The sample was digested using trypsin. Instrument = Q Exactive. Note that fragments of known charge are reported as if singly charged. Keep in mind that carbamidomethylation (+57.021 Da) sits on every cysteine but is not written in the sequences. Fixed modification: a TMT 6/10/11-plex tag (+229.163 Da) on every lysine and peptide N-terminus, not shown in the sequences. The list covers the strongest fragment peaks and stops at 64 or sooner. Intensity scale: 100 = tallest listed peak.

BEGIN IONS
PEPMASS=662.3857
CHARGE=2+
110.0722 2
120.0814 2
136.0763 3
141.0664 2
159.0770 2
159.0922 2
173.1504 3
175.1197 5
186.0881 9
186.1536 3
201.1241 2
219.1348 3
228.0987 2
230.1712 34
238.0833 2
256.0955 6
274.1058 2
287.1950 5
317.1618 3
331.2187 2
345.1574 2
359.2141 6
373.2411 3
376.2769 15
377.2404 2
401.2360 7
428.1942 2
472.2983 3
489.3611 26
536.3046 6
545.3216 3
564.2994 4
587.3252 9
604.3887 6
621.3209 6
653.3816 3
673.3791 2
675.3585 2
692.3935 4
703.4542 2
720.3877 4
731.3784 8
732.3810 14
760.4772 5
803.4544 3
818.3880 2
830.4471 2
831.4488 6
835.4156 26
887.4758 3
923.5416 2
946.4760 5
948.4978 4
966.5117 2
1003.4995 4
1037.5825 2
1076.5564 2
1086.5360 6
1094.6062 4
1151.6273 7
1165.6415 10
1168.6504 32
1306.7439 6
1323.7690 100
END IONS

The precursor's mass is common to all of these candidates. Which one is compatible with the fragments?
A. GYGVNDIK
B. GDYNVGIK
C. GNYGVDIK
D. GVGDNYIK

GNYGVDIK, labeled C. Ion types: b and y; matched: 8 for A, 6 for B, 14 for C and 6 for D.

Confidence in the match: very strong, 99%
Peak assignments: 136.0763 [Y immonium] | 230.1712 [whole tag] | 287.1950 [b1] | 373.2411 [a2] | 376.2769 [y1] | 401.2360 [b2] | 489.3611 [y2] | 536.3046 [a3] | 564.2994 [b3] | 604.3887 [y3] | 621.3209 [b4] | 653.3816 [precursor-H2O++] | 692.3935 [a5] | 703.4542 [y4] | 720.3877 [b5] | 760.4772 [y5] | 818.3880 [b6-NH3] | 835.4156 [b6] | 923.5416 [y6] | 948.4978 [b7] | 1037.5825 [y7] | 1323.7690 [precursor]